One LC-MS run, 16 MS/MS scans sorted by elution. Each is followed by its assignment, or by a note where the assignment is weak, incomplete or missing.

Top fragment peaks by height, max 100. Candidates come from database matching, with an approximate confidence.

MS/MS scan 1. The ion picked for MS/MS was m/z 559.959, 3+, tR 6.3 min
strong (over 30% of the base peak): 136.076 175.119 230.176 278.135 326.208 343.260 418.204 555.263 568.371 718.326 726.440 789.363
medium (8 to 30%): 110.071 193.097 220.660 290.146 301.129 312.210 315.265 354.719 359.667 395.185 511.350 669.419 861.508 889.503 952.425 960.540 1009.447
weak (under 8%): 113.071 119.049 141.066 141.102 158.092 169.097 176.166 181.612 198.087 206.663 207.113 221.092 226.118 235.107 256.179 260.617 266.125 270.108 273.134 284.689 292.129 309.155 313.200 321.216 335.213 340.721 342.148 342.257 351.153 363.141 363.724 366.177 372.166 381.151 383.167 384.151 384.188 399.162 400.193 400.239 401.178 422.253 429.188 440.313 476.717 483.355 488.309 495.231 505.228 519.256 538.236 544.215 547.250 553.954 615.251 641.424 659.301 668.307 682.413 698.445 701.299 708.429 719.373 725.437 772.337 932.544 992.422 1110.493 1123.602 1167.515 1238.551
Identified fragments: 175.119 y1, 290.146 y2, 418.204 y3, 555.263 y4, 278.135 y4^2, 718.326 y5, 359.667 y5^2, 789.363 y6, 395.185 y6^2, 952.425 y7, 476.717 y7^2, 1009.447 y8, 505.228 y8^2, 1110.493 y9, 1167.515 y10, 1238.551 y11, 668.307 y12^2, 568.371 b4, 669.419 b5, 726.440 b6, 889.503 b7, 960.540 b8, 1123.602 b9, 158.092 y1-NH3, 400.193 y3-H2O, 401.178 y3-NH3, 538.236 y4-NH3, 701.299 y5-NH3, 351.153 y5-NH3^2, 772.337 y6-NH3, 992.422 y8-NH3, 659.301 y12-H2O^2, 708.429 b6-H2O, 861.508 a7, 932.544 a8, 553.954 precursor-H2O^3, 141.102 internal-PA-CO, 169.097 internal-PA, 193.097 internal-GY-CO, 207.113 internal-YA-CO, 221.092 internal-GY, 226.118 internal-PAG, 235.107 internal-YA, 266.125 internal-HQ, 273.134 internal-YH-CO, 292.129 internal-GYA, 301.129 internal-YH, 372.166 internal-AYH, 381.151 internal-HQD, 384.188 internal-PAGTG, 429.188 internal-YHQ, 544.215 internal-YHQD, 547.250 internal-PAGTGY, 110.071 immonium H, 136.076 immonium Y
First choice: (tmt)-IPAGTGYAYHQDR
Match probability: 0.99
Formula: C72[13C]4H113N20[15N]O22
Calculated monoisotopic mass: 1676.8474 Da
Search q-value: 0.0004
Species: Escherichia coli
Cleavage: one end was not made by the enzyme

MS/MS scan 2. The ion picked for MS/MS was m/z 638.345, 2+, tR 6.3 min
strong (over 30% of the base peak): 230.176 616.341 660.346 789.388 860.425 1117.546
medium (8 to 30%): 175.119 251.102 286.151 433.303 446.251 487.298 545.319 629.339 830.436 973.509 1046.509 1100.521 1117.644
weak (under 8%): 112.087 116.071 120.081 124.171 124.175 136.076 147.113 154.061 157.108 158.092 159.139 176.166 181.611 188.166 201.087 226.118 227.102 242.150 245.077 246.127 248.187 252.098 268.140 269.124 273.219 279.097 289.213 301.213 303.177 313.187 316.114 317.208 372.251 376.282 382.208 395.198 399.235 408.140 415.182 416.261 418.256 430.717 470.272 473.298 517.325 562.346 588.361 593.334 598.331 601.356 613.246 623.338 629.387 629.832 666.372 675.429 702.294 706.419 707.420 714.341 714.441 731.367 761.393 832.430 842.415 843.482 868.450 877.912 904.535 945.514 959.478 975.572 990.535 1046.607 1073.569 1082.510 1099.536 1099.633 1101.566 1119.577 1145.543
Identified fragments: 175.119 y1, 303.177 y2, 416.261 y3, 487.298 y4, 616.341 y5, 731.367 y6, 830.436 y7, 959.478 y8, 317.208 b1, 446.251 b2, 545.319 b3, 660.346 b4, 789.388 b5, 860.425 b6, 973.509 b7, 1101.566 b8, 157.108 y1-H2O, 158.092 y1-NH3, 286.151 y2-NH3, 399.235 y3-NH3, 470.272 y4-NH3, 598.331 y5-H2O, 714.341 y6-NH3, 842.415 b6-H2O, 418.256 a2, 517.325 a3, 761.393 a5, 832.430 a6, 945.514 a7, 1073.569 a8, 629.339 precursor-H2O^2, 629.832 precursor-NH3^2, 201.087 internal-EA, 242.150 internal-LQ, 245.077 internal-DE, 313.187 internal-ALQ, 316.114 internal-DEA, 415.182 internal-VDEA, 112.087 immonium R-NH3
First choice: (tmt)-SEVDEALQR
Match probability: 0.99
Formula: C50[13C]4H91N14[15N]O20
Calculated monoisotopic mass: 1274.6669 Da
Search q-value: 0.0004
Species: Escherichia coli
Cleavage: one end was not made by the enzyme

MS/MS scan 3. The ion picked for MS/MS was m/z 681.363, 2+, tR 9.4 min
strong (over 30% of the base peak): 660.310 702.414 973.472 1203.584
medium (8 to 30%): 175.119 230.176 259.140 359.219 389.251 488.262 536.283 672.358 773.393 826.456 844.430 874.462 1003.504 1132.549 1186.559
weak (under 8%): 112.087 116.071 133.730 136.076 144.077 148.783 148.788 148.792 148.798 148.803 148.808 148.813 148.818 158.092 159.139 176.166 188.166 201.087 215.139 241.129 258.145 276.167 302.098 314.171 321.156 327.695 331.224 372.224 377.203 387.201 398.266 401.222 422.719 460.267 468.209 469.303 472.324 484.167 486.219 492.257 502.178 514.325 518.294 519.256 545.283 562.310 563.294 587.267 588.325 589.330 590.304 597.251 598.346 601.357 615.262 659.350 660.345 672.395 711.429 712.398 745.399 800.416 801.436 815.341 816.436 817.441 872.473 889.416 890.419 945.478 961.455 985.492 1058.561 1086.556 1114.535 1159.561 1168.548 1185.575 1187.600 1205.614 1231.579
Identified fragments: 175.119 y1, 276.167 y2, 389.251 y3, 518.294 y4, 589.330 y5, 702.414 y6, 817.441 y7, 874.462 y8, 1003.504 y9, 359.219 b1, 488.262 b2, 545.283 b3, 660.310 b4, 773.393 b5, 844.430 b6, 973.472 b7, 1086.556 b8, 1187.600 b9, 158.092 y1-NH3, 259.140 y2-NH3, 372.224 y3-NH3, 800.416 y7-NH3, 985.492 y9-H2O, 331.224 a1, 460.267 a2, 745.399 a5, 816.436 a6, 945.478 a7, 1058.561 a8, 672.358 precursor-H2O^2, 201.087 internal-AE, 215.139 internal-IT, 302.098 internal-EGD, 314.171 internal-IAE, 112.087 immonium R-NH3
First choice: (tmt)-EEGDIAEITR
Match probability: 0.99
Formula: C54[13C]4H97N14[15N]O22
Calculated monoisotopic mass: 1360.7037 Da
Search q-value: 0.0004
Species: Escherichia coli
Cleavage: one end was not made by the enzyme

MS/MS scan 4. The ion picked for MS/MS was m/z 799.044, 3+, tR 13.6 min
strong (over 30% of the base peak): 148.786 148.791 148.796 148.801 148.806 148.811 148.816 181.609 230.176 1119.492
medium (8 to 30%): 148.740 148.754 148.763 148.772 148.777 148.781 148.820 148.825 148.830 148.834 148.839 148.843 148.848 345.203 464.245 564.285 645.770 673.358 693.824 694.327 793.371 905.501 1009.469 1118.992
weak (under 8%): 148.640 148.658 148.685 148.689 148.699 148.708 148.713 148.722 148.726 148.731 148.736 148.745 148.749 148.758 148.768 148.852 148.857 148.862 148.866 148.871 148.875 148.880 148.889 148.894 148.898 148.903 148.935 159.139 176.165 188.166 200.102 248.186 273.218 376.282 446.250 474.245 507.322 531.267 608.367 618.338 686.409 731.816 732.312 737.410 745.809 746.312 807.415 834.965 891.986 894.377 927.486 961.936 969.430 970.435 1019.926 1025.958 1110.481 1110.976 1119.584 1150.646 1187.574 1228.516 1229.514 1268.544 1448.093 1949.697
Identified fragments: 376.282 y1, 507.322 y2, 608.367 y3, 737.410 y4, 905.501 y6, 564.285 y8^2, 693.824 y11^2, 1025.958 y17^2, 345.203 b1, 474.245 b2, 531.267 b3, 694.327 b4, 807.415 b5, 1009.469 b7, 1268.544 b10, 446.250 a2, 793.371 precursor-NH3^3
First choice: (tmt)-DEGYISDSGDAEPAETMK(tmt) with a sodium ion in place of a proton (+21.982 Da) (unlocalised)
Match probability: 0.40

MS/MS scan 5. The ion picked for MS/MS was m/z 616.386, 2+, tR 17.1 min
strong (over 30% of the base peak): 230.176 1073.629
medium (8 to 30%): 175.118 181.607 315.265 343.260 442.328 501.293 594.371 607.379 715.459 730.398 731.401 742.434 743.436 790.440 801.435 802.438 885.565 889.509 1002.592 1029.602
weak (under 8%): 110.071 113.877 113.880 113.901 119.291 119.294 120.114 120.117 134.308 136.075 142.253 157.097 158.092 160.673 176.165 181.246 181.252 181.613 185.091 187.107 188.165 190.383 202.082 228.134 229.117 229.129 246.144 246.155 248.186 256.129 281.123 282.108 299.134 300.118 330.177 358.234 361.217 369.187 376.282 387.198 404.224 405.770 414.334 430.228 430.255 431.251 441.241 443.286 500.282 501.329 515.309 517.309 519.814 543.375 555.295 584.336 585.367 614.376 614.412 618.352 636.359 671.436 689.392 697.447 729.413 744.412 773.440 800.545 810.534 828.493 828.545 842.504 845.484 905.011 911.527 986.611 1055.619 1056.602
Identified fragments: 175.118 y1, 246.155 y2, 404.224 y4, 517.309 y5, 618.352 y6, 689.392 y7, 790.440 y8, 889.509 y9, 343.260 b1, 442.328 b2, 543.375 b3, 614.412 b4, 715.459 b5, 828.545 b6, 885.565 b7, 986.611 b8, 158.092 y1-NH3, 229.129 y2-NH3, 330.177 y3-NH3, 387.198 y4-NH3, 500.282 y5-NH3, 697.447 b5-H2O, 810.534 b6-H2O, 315.265 a1, 414.334 a2, 800.545 a6, 607.379 precursor-H2O^2
First choice: (tmt)-LVTATLGTAR
Match probability: 0.99
Formula: C51[13C]4H99N14[15N]O16
Calculated monoisotopic mass: 1230.7499 Da
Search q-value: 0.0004
Species: Escherichia coli
Cleavage: one end was not made by the enzyme

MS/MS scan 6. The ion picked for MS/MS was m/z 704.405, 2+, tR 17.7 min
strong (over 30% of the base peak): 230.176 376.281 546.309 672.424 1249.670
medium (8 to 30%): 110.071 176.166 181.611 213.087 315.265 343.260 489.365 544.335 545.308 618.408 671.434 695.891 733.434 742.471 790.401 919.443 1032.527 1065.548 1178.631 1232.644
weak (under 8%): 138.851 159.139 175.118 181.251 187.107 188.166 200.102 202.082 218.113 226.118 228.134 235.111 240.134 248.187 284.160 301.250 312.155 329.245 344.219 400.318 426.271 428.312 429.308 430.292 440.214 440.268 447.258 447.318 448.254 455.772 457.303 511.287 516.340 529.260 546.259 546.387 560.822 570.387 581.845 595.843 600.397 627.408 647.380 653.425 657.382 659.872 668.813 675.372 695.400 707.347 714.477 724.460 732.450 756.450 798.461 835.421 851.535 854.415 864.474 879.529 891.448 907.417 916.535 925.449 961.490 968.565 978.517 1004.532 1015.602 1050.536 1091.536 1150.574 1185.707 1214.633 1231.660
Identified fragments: 376.281 y1, 489.365 y2, 618.408 y3, 733.434 y4, 864.474 y5, 978.517 y6, 1065.548 y7, 343.260 b1, 430.292 b2, 544.335 b3, 675.372 b4, 790.401 b5, 919.443 b6, 1032.527 b7, 600.397 y3-H2O, 961.490 y6-NH3, 315.265 a1, 516.340 a3, 647.380 a4, 891.448 a6, 1004.532 a7, 695.400 precursor-H2O^2, 695.891 precursor-NH3^2
First choice: (tmt)-ISNMDEIK(tmt)
Match probability: 0.99
Formula: C55[13C]8H108N12[15N]2O19S
Calculated monoisotopic mass: 1406.7845 Da
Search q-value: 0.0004
Species: Escherichia coli
Cleavage: one end was not made by the enzyme

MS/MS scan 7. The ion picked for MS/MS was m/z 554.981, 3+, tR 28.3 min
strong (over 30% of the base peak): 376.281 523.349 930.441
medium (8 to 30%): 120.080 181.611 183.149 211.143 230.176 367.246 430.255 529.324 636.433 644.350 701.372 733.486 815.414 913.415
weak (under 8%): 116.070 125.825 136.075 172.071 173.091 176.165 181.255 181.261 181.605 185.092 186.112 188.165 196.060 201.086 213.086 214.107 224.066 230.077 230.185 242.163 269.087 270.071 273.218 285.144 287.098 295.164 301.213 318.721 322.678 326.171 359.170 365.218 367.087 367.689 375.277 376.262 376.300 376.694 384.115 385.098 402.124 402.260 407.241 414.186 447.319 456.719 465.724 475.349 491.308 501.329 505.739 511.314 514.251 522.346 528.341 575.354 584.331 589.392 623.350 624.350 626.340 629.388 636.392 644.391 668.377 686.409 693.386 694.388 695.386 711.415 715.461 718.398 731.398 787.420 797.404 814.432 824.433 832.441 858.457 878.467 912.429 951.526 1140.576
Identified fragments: 376.281 y1, 523.349 y2, 636.433 y3, 318.721 y3^2, 733.486 y4, 367.246 y4^2, 301.213 b1, 430.255 b2, 529.324 b3, 644.350 b4, 701.372 b5, 815.414 b6, 930.441 b7, 1140.576 b9, 511.314 b3-H2O, 626.340 b4-H2O, 797.404 b6-H2O, 912.429 b7-H2O, 913.415 b7-NH3, 273.218 a1, 402.260 a2, 501.329 a3, 787.420 a6, 172.071 internal-GN, 326.171 internal-DPL, 120.080 immonium F
First choice: (tmt)-AEVDGNDPLFK(tmt)
Match probability: 0.99
Formula: C69[13C]8H121N15[15N]2O23
Calculated monoisotopic mass: 1661.9030 Da
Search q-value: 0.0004
Species: Escherichia coli
Cleavage: one end was not made by the enzyme

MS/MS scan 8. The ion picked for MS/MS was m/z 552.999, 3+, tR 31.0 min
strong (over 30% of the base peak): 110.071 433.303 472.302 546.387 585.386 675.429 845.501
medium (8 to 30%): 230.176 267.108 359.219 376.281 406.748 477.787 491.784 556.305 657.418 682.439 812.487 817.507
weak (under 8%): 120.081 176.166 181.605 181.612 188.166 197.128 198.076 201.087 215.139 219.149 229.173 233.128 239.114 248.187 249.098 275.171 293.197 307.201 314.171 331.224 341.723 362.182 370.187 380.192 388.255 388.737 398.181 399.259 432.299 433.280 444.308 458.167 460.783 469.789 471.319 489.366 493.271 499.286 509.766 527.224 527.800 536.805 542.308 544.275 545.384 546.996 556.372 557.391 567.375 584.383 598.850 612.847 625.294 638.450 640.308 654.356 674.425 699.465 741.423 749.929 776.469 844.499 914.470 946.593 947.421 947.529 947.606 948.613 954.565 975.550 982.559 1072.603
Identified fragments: 376.281 y1, 433.303 y2, 546.387 y3, 675.429 y4, 812.487 y5, 406.748 y5^2, 975.550 y6, 1072.603 y7, 536.805 y7^2, 359.219 b1, 472.302 b2, 585.386 b3, 682.439 b4, 845.501 b5, 982.559 b6, 491.784 b6^2, 556.305 b7^2, 612.847 b8^2, 657.418 y4-H2O, 527.800 y7-H2O^2, 567.375 b3-H2O, 331.224 a1, 444.308 a2, 557.391 a3, 817.507 a5, 954.565 a6, 546.996 precursor-H2O^3, 239.114 internal-HE-CO, 249.098 internal-HE-H2O, 267.108 internal-HE, 362.182 internal-HEL-H2O, 380.192 internal-HEL, 398.181 internal-PYH, 110.071 immonium H
First choice: (tmt)-ELLPYHELGK(tmt)
Match probability: 0.99
Formula: C72[13C]8H127N15[15N]2O20
Calculated monoisotopic mass: 1655.9652 Da
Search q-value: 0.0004
Species: Escherichia coli
Cleavage: one end was not made by the enzyme

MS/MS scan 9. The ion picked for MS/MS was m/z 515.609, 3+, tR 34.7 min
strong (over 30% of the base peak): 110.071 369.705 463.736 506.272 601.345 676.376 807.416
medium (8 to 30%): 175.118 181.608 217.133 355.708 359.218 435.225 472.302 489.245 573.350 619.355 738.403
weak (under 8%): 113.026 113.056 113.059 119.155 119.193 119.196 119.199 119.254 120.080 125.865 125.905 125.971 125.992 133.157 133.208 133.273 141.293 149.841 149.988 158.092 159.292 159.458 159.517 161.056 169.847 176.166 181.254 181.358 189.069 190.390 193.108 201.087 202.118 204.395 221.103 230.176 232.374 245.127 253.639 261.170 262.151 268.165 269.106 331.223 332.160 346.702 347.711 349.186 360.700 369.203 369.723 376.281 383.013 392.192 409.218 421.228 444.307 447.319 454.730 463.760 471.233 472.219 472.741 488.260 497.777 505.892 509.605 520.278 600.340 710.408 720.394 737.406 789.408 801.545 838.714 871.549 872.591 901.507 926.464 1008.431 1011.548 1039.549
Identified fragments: 175.118 y1, 262.151 y2, 409.218 y3, 506.272 y4, 253.639 y4^2, 619.355 y5, 676.376 y6, 807.416 y7, 472.741 y8^2, 359.218 b1, 472.302 b2, 601.345 b3, 738.403 b4, 369.705 b4^2, 435.225 b5^2, 926.464 b6, 463.736 b6^2, 1039.549 b7, 520.278 b7^2, 158.092 y1-NH3, 245.127 y2-NH3, 392.192 y3-NH3, 488.260 y4-H2O, 489.245 y4-NH3, 789.408 y7-H2O, 720.394 b4-H2O, 360.700 b4-H2O^2, 454.730 b6-H2O^2, 331.223 a1, 444.307 a2, 573.350 a3, 710.408 a4, 1011.548 a7, 509.605 precursor-H2O^3, 189.069 internal-MG, 268.165 internal-GLP, 269.106 internal-HM, 332.160 internal-PFS, 110.071 immonium H, 120.080 immonium F
First choice: (tmt)-ELEHMGLPFSR
Match probability: 0.99
Formula: C66[13C]4H110N17[15N]O19S
Calculated monoisotopic mass: 1543.8020 Da
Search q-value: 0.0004
Species: Escherichia coli
Cleavage: one end was not made by the enzyme

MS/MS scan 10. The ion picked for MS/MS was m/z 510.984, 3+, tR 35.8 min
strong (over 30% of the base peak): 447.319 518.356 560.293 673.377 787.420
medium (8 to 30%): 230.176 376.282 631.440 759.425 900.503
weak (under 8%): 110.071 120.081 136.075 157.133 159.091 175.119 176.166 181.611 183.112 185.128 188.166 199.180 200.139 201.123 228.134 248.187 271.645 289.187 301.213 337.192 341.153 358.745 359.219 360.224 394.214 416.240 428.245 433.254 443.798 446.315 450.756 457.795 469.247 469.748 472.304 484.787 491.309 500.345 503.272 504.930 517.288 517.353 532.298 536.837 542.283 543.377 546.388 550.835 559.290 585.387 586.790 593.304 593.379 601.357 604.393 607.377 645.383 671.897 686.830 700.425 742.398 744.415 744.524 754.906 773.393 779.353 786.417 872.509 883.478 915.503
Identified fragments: 376.282 y1, 447.319 y2, 518.356 y3, 631.440 y4, 744.524 y5, 301.213 b1, 416.240 b2, 503.272 b3, 560.293 b4, 673.377 b5, 787.420 b6, 900.503 b7, 500.345 y3-H2O, 542.283 b4-H2O, 883.478 b7-NH3, 532.298 a4, 645.383 a5, 759.425 a6, 872.509 a7
First choice: (tmt)-ADSGLNIIAAK(tmt)
Match probability: 0.99
Formula: C62[13C]8H121N15[15N]2O20
Calculated monoisotopic mass: 1529.9183 Da
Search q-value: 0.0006
Species: Escherichia coli
Cleavage: one end was not made by the enzyme

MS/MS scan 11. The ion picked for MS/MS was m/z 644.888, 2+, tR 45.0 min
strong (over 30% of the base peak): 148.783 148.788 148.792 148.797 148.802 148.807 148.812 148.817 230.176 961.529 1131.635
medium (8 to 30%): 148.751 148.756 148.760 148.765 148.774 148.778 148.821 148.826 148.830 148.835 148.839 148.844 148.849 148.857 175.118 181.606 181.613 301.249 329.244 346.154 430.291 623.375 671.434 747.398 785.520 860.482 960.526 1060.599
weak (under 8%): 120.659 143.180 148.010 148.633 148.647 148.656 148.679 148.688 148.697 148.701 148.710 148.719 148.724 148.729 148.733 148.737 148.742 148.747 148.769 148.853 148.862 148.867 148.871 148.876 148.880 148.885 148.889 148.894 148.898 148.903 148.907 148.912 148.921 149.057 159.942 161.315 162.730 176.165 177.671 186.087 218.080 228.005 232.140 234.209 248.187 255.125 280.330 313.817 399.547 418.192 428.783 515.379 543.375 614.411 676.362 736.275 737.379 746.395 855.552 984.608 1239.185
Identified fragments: 175.118 y1, 746.395 y8, 960.526 y10, 329.244 b1, 430.291 b2, 543.375 b3, 614.411 b4, 671.434 b5, 855.552 b7, 346.154 y3-NH3, 301.249 a1, 515.379 a3
First choice: (tmt)-VTIAGIAAGMR
Match probability: 0.60

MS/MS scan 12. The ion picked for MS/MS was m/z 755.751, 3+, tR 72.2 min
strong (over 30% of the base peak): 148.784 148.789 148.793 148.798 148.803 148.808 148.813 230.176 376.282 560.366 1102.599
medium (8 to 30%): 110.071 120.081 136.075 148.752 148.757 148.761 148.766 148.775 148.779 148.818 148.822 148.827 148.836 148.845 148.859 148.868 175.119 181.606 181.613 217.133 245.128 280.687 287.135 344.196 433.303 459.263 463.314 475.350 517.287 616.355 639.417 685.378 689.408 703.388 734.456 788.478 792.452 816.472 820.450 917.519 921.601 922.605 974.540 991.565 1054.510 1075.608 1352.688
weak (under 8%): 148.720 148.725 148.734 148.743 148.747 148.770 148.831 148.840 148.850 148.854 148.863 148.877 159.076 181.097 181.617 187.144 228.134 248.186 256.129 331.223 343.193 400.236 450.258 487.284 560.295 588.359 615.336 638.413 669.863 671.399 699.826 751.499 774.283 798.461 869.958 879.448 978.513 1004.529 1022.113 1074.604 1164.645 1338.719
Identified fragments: 376.282 y1, 463.314 y2, 560.366 y3, 280.687 y3^2, 689.408 y4, 820.450 y5, 331.223 b1, 517.287 b3, 616.355 b4, 703.388 b5, 816.472 b6, 917.519 b7, 974.540 b8, 1102.599 b9, 671.399 y4-H2O, 685.378 b5-H2O, 798.461 b6-H2O, 588.359 a4, 788.478 a6, 1074.604 a9, 287.135 internal-TGQ, 120.081 immonium F
First choice: (tmt)-TGEVSLTGQPFVMEPSK(tmt)
Match probability: 0.99
Formula: C95[13C]8H167N21[15N]2O31S
Calculated monoisotopic mass: 2264.2128 Da
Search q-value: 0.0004
Species: Escherichia coli
Cleavage: one end was not made by the enzyme

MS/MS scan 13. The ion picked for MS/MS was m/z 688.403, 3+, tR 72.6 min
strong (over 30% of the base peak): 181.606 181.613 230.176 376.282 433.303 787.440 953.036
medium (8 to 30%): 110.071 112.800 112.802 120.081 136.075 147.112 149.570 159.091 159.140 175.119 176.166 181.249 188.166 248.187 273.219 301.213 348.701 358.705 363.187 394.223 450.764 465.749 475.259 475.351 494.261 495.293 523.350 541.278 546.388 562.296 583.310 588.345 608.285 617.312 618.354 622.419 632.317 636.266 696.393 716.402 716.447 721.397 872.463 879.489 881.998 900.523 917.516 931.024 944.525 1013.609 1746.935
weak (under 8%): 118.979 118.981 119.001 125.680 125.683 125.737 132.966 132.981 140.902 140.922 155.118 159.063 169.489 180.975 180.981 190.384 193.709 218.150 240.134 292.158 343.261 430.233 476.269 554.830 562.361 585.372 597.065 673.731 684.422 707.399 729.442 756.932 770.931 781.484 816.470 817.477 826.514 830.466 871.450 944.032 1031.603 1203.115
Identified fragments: 376.282 y1, 523.350 y2, 622.419 y3, 826.514 y5, 716.447 y8^2, 881.998 y11^2, 301.213 b1, 632.317 b4, 495.293 b5^2, 721.397 b9^2, 770.931 b10^2, 273.219 a1, 120.081 immonium F
First choice: (tmt)-ASEDK(tmt)FTGFVFK(tmt)
Match probability: 0.85
Formula: C89[13C]12H154N17[15N]3O25
Calculated monoisotopic mass: 2062.1708 Da
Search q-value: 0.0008
Species: Escherichia coli
Cleavage: one end was not made by the enzyme

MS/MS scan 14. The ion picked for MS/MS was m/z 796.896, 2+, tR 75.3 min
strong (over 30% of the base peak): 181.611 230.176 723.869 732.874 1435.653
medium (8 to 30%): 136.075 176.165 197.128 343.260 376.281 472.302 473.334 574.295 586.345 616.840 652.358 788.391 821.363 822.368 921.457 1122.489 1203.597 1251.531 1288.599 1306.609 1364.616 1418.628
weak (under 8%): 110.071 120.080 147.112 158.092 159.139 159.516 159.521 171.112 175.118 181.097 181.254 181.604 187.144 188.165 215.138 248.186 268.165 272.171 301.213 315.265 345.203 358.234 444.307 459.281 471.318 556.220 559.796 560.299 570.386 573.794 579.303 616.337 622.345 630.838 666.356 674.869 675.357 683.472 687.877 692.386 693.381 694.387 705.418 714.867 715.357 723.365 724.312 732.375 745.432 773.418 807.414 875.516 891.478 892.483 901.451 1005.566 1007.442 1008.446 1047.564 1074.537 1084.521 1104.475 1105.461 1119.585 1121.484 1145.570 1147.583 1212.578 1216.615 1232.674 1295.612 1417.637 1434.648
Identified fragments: 556.220 y5, 724.312 y7, 821.363 y8, 1007.442 y9, 1121.484 y10, 343.260 b1, 472.302 b2, 586.345 b3, 1104.475 y10-NH3, 315.265 a1, 444.307 a2, 788.391 precursor-NH3^2, 1008.446 y9 13C
First choice: (tmt)-LENWPPASIADE plus a sodium ion in place of a proton (+21.982 Da), site not determined
Match probability: 0.30

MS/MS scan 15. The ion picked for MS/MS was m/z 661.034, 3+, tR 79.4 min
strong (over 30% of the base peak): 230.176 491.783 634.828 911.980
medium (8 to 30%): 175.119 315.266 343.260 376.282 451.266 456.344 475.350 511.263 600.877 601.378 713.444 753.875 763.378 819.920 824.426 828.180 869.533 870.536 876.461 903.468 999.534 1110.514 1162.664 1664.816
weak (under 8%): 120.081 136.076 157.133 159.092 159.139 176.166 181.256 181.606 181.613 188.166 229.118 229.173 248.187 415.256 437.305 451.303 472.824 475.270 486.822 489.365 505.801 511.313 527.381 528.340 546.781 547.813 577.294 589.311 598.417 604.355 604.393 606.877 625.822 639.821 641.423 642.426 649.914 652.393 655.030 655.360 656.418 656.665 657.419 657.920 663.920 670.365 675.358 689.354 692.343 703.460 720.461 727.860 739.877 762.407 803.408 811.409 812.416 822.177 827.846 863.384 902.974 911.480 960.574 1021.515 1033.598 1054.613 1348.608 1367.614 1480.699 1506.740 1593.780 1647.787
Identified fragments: 376.282 y1, 475.350 y2, 604.393 y3, 703.460 y4, 960.574 y6, 634.828 y9^2, 692.343 y10^2, 727.860 y11^2, 763.378 y12^2, 819.920 y13^2, 343.260 b1, 456.344 b2, 527.381 b3, 598.417 b4, 713.444 b5, 1021.515 b8, 1506.740 b12, 625.822 y9-H2O^2, 811.409 y13-NH3^2, 315.266 a1, 655.030 precursor-H2O^3, 655.360 precursor-NH3^3, 159.092 immonium W
First choice: (tmt)-IIAADNGDAWVEVK(tmt) with a sodium ion in place of a proton (+21.982 Da) (unlocalised)
Match probability: 0.90
Species: Escherichia coli

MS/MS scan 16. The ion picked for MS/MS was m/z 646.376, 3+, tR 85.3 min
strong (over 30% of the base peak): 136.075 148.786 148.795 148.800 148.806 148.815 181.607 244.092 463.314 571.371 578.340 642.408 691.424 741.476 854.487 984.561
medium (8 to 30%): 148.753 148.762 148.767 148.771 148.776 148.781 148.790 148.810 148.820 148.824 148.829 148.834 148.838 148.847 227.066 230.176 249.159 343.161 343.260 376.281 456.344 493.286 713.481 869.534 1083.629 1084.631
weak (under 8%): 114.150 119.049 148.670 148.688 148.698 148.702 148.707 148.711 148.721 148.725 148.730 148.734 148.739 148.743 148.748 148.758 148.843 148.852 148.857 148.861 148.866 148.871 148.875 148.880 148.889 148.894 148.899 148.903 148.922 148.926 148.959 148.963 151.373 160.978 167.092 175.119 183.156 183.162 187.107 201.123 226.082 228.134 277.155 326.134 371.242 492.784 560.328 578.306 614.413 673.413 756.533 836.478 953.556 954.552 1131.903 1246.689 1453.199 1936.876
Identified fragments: 376.281 y1, 463.314 y2, 578.340 y3, 691.424 y4, 854.487 y5, 953.556 y6, 343.260 b1, 456.344 b2, 571.371 b3, 642.408 b4, 741.476 b5, 869.534 b6, 984.561 b7, 1083.629 b8, 1246.689 b9, 560.328 y3-H2O, 673.413 y4-H2O, 836.478 y5-H2O, 614.413 a4, 713.481 a5, 228.134 internal-VQ, 244.092 internal-QD, 277.155 internal-YL, 136.075 immonium Y, 954.552 y6 13C, 1084.631 b8 13C
First choice: (tmt)-LIN(deam)AVQDVYLDSK(tmt)
Match probability: 0.99
Formula: C82[13C]8H147N17[15N]2O27
Calculated monoisotopic mass: 1936.0923 Da
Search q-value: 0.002
Species: Escherichia coli

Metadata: The biological material was derived from Escherichia coli. Conditions of this sample: strain: DH5-alpha; material: cell lysate digest; medium: LB broth. Digested with trypsin. Fragmentation by HCD; spectra measured on Orbitrap Fusion.